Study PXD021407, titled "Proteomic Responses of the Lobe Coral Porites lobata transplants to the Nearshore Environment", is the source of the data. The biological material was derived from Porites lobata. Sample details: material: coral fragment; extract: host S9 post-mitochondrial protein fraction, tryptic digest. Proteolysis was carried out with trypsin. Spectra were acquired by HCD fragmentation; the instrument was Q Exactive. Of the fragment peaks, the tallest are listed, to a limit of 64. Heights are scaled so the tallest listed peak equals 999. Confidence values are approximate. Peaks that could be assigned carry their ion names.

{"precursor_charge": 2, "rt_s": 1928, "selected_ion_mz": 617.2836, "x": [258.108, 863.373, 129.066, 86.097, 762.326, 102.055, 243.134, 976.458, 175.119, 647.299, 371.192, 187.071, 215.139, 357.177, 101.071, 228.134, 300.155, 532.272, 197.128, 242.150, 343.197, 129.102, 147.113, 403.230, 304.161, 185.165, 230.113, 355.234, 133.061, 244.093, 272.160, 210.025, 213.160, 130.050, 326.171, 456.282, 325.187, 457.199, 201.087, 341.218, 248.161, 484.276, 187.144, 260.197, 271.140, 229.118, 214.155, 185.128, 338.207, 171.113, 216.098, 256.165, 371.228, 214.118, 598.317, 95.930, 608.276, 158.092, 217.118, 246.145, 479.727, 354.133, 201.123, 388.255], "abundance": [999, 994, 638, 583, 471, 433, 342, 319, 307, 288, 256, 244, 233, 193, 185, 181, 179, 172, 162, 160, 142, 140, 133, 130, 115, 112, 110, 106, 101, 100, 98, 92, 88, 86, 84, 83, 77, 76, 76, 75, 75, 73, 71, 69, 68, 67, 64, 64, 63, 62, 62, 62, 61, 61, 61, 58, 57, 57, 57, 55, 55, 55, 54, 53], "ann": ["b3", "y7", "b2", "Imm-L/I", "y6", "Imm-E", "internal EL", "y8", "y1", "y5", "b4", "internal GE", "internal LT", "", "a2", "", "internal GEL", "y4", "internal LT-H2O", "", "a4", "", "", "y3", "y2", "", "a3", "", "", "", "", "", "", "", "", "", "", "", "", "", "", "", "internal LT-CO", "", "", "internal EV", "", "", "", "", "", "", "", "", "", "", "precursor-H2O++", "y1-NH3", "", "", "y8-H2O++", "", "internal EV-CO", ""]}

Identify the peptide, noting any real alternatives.
  AGELTDDEVER (0.99)

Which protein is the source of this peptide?
Small ribosomal subunit protein uS13 (PLOB_00010794, A0ABN8QXW4), residues 65 to 75.

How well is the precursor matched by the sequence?
The mass error is +0.5 ppm, as the calculated m/z is 617.2833.